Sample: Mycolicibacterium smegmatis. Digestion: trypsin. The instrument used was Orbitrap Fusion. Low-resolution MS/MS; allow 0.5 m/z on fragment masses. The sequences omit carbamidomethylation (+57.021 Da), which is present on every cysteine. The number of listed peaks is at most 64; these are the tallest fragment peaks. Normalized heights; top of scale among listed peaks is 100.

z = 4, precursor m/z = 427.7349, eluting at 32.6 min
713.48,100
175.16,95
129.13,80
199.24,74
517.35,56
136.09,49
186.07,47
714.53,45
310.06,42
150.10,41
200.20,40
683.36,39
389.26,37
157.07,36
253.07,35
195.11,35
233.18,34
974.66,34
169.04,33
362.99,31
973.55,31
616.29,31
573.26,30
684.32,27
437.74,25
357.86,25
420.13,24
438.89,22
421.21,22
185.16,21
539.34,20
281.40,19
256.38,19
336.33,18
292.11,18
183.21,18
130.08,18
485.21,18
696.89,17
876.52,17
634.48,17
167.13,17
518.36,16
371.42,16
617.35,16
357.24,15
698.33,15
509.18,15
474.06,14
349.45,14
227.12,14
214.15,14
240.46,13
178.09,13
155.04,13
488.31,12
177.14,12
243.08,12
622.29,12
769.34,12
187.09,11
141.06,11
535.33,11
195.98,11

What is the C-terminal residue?
R, arginine.

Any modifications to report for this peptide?
Nope.

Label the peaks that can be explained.
- y1 +R, 175.16
- y3 +VD, 389.26
- y3++, 195.11
- y4 +K, 517.35
- y5 +V, 616.29
- y6 +P, 713.48
- y6++, 357.24
- y7 +Y, 876.52
- y8 +P, 973.55
- b2 +LL, 227.12
- y1-H2O, 157.07
- a2, 199.24
- imm(Y), 136.09
- y4 isotope, 518.36
- y5 isotope, 617.35
- y6 isotope, 714.53

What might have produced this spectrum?
LLAQGHDPYPVKVDR
Reliability: very high, 99%

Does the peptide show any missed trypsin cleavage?
Count: 1. Location: after K12.

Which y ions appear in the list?
y1, y3, y4, y5, y6, y7 and y8.

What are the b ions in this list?
b2.